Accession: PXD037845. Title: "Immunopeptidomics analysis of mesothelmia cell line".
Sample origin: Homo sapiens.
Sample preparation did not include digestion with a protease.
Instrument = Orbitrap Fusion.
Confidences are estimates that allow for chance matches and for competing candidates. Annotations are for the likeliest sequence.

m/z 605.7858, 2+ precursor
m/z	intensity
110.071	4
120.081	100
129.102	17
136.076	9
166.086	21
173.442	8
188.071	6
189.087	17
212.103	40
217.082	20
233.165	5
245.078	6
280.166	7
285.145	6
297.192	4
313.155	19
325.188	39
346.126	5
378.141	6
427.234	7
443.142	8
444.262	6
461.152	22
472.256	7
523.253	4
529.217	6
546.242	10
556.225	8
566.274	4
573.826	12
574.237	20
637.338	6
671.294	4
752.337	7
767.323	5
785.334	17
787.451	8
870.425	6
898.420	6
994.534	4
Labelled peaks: y1 +F at 166.086, y2 +F at 313.155, y5 +PNL at 637.338, b2 +SE at 217.082, b3 +E at 346.126, b4 +D at 461.152, b5 +L at 574.237, b6 +P at 671.294, b7 +N at 785.334, b8 +L at 898.420, y4-NH3 at 523.253, b4-H2O at 443.142, b5-H2O at 556.225, b7-H2O at 767.323, a2 at 189.087, a5 at 546.242, a8 at 870.425, int PN at 212.103, int ED at 245.078, int LPN at 325.188, int PNLF at 472.256, imm F at 120.081
First choice: SEEDLPNLFF
Confidence: 99%
Other possibilities: none found
PTMs: none; Elemental formula: C56H79N11O19; Monoisotopic mass: 1209.5554 Da; Error: +1.4 ppm; Explained intensity: 76%; Bonds covered: 8 of 9; Source protein: Olfactomedin-like protein 1 (OLFML1, Q6UWY5); Residues: 352-361; Protein's organism: Homo sapiens; Measured neutral mass: 1209.557 Da